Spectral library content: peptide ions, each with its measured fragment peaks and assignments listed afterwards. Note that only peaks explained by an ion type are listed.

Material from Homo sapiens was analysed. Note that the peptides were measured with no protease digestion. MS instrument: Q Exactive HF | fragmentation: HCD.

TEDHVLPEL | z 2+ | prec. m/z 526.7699
74.061 | 0.05 [a1]
84.045 | 0.05 [immonium E-H2O]
86.097 | 1.00 [immonium L/I]
102.056 | 0.06 [immonium E]
110.072 | 0.11 [immonium H]
132.102 | 0.44 [y1]
243.135 | 0.12 [y2-H2O]
340.188 | 0.05 [y3-H2O]
352.165 | 0.04 [int. DHV]
358.198 | 0.15 [y3]
455.190 | 0.04 [a4]
483.185 | 0.11 [b4]
554.259 | 0.09 [a5]
582.254 | 0.26 [b5]
695.338 | 0.26 [b6]
How sure: confident, 99%

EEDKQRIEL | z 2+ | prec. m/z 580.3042
84.045 | 0.14 [immonium E-H2O]
84.082 | 0.51 [immonium K-NH3]
86.097 | 0.41 [immonium L/I]
102.056 | 0.19 [a1]
132.102 | 0.16 [y1]
231.098 | 0.24 [a2]
241.083 | 0.22 [b2-H2O]
243.135 | 0.34 [y2-H2O]
244.129 | 0.10 [int. DK]
259.093 | 0.07 [b2]
356.110 | 0.08 [b3-H2O]
384.687 | 0.24 [b6-H2O^2]
393.692 | 0.09 [b6^2]
393.747 | 0.19 [y6^2]
441.229 | 0.12 [b7-H2O^2]
450.235 | 0.07 [b7^2]
451.260 | 0.26 [y7^2]
505.751 | 0.32 [b8-H2O^2]
506.779 | 0.09 [y8-H2O^2]
514.756 | 0.42 [b8^2]
515.783 | 0.09 [y8^2]
530.332 | 0.21 [y4]
571.298 | 1.00 [parent-H2O^2]
658.390 | 0.39 [y5]
786.485 | 0.14 [y6]
901.512 | 0.21 [y7]
How sure: confident, 99%

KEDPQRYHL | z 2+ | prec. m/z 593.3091
84.045 | 0.05 [immonium E-H2O]
84.082 | 1.00 [immonium K-NH3]
86.097 | 0.10 [immonium L/I]
101.108 | 0.11 [a1]
110.072 | 0.24 [immonium H]
240.135 | 0.18 [b2-H2O]
258.147 | 0.05 [b2]
269.161 | 0.09 [y2]
355.163 | 0.05 [b3-H2O]
356.146 | 0.06 [b3-NH3]
373.173 | 0.30 [b3]
407.224 | 0.13 [y6^2]
527.760 | 0.19 [b8^2]
584.299 | 0.04 [parent-H2O^2]
584.793 | 0.09 [parent-NH3^2]
813.439 | 0.57 [y6]
928.465 | 0.08 [y7]
1057.510 | 0.09 [y8]
How sure: confident, 99%

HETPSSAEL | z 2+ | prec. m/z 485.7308
70.066 | 0.68 [immonium P]
84.045 | 0.23 [immonium E-H2O]
86.097 | 1.00 [immonium L/I]
102.056 | 0.70 [immonium E]
110.072 | 0.34 [immonium H]
132.102 | 0.75 [y1]
243.135 | 0.45 [y2-H2O]
267.110 | 0.25 [b2]
311.136 | 0.07 [b6-H2O^2]
368.158 | 0.24 [b3]
621.265 | 0.25 [b6-H2O]
639.276 | 0.12 [b6]
692.302 | 0.13 [b7-H2O]
710.314 | 0.17 [b7]
839.355 | 0.09 [b8]
How sure: confident, 99%